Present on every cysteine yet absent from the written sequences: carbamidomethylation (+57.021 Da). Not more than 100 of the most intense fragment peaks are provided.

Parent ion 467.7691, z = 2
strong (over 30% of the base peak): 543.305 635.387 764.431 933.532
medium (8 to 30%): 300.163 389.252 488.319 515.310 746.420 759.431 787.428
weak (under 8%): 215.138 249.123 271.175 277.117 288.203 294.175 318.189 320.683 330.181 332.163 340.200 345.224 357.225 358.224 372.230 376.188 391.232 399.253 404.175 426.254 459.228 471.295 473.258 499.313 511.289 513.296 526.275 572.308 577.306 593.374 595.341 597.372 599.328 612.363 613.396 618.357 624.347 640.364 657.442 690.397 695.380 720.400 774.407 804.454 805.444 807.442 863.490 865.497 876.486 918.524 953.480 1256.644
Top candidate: AVEFVTIR
Est. probability: 0.99
Mods: none; Elemental formula: C43H71N11O12; Monoisotopic mass: 933.5284 Da; Precursor error: -5.0 ppm; Share of listed intensity explained: 47%; Cleavages seen: 5 of 7; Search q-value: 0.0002; From protein: Large ribosomal subunit assembly factor BipA (bipA, A0A1M5JGF5); Protein positions: 413-420; Measured neutral mass: 933.524 Da
Peak annotations: y2 288.203 | y3 389.252 | y4 488.319 | y5 635.387 | y6 764.431 | y2-NH3 271.175 | y4-NH3 471.295 | y5-NH3 618.357 | y6-H2O 746.420 | int(TI) 215.138 | int(EF-CO) 249.123 | int(EF) 277.117 | int(VEF) 376.188

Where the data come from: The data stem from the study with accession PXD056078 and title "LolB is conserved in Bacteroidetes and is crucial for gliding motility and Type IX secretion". Taxon: Flavobacterium johnsoniae. Proteins were cut into peptides with trypsin. Instrument | timsTOF Pro.